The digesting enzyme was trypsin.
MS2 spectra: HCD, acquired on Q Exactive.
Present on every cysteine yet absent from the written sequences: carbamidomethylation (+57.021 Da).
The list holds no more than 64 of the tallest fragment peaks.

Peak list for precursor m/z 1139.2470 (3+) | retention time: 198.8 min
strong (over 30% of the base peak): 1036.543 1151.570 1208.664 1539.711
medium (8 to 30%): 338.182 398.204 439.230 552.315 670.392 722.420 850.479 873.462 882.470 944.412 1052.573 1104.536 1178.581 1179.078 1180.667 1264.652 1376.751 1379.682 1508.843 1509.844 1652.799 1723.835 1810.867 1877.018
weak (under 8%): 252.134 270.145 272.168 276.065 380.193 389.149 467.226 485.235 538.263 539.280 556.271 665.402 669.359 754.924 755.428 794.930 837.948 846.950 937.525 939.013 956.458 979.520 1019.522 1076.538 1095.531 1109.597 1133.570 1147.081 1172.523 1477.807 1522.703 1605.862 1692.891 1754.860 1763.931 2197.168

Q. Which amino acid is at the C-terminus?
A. Arginine, i.e. R.

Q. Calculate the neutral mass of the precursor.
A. Result 3414.719 Da; calc: (m/z − 1.00728) × 3.

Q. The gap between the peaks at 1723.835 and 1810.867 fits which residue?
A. The spacing comes out at 87.032. That corresponds to serine (S), residue mass 87.032.

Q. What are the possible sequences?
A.
#1 TGIELRPGLDGVPATQSAICDIDGEQGLLTYR - 0.99

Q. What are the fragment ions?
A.
338.182 y2
439.230 y3
552.315 y4
665.402 y5
722.420 y6
850.479 y7
979.520 y8
1036.543 y9
1151.570 y10
1264.652 y11
1379.682 y12
1539.711 y13
1652.799 y14
1723.835 y15
1810.867 y16
1104.536 y20++
670.392 b6
1052.573 b10
1109.597 b11
1208.664 b12
1376.751 b14
1477.807 b15
1605.862 b16
1692.891 b17
846.950 b17++
1763.931 b18
882.470 b18++
1877.018 b19
939.013 b19++
1076.538 b21++
1019.522 y9-NH3
1095.531 y20-H2O++
837.948 b17-H2O++
873.462 b18-H2O++
1180.667 a12
1133.570 precursor-NH3+++
252.134 internal PAT-H2O
270.145 internal PAT
276.065 internal CD
389.149 internal ICD
398.204 internal PATQ
485.235 internal PATQS
539.280 internal PGLDGV
556.271 internal PATQSA

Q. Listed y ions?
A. y2, y3, y4, y5, y6, y7, y8, y9, y10, y11, y12, y13, y14, y15, y16 and y20.